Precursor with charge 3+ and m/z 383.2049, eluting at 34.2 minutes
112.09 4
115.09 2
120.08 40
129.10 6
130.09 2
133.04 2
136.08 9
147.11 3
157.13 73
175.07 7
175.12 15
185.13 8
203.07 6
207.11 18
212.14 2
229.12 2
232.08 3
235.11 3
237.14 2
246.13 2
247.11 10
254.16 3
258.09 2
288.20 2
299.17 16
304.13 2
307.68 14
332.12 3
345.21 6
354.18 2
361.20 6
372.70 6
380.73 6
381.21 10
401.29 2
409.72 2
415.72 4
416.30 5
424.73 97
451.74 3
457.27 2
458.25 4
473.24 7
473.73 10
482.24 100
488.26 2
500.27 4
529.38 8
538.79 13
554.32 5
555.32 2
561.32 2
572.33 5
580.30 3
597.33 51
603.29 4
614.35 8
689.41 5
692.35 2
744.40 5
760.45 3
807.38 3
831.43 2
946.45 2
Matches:
- AIDSFPRWR - 0.99
Calculated monoisotopic mass: 1146.5934 Da | Intensity explained: 81% | Cleavages seen: 7 of 8 | Neutral mass: 1146.593 Da
Interpreted peaks: 112.09 immonium R-NH3, 120.08 immonium F, 157.13 a2+, 175.07 internal DS-CO, 175.12 y1+, 185.13 b2+, 203.07 internal DS, 207.11 internal SF-CO, 229.12 internal ID, 235.11 internal SF, 254.16 internal PR, 299.17 y4-NH3++, 307.68 y4++, 361.20 y2+, 372.70 y5-NH3++, 381.21 y5++, 415.72 y6-H2O++, 424.73 y6++, 473.24 y7-H2O++, 473.73 y7-NH3++, 482.24 y7++, 488.26 internal SFPR, 500.27 y3-NH3+, 538.79 y8++, 597.33 y4-NH3+, 614.35 y4+, 744.40 y5-NH3+, 831.43 y6-NH3+, 946.45 y7-NH3+

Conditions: Experimental condition: run type: standard. The method of fragmentation was HCD. Sample: chemically synthesised peptides.